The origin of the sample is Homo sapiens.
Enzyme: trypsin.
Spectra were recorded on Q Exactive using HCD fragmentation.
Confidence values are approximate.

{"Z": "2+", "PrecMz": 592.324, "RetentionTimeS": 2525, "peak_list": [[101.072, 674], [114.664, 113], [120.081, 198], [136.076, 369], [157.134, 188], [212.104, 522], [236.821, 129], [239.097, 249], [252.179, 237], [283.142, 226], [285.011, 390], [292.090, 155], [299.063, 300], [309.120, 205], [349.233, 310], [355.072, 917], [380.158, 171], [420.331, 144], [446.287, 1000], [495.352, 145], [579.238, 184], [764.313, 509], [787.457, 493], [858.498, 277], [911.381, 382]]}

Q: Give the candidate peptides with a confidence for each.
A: NPNAPMLPPPK[Label:13C(6)15N(2)]
ID confidence: very strong

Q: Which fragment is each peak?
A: {"y2": 252.179, "y3": 349.233, "y4": 446.287, "y7": 787.457, "y8": 858.498, "b2": 212.104, "b3-NH3": 309.120, "b4-NH3": 380.158, "internal PNA": 283.142}

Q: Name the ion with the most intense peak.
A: The peak at m/z 446.287 comes from y4, that is, the last 4 residues (PPPK), charge 1+.

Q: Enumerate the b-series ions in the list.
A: b2.

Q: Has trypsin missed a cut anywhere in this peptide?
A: No missed sites.

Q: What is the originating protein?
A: U2 snRNP-associated SURP motif-containing protein (U2SURP, O15042), residues 393 to 403.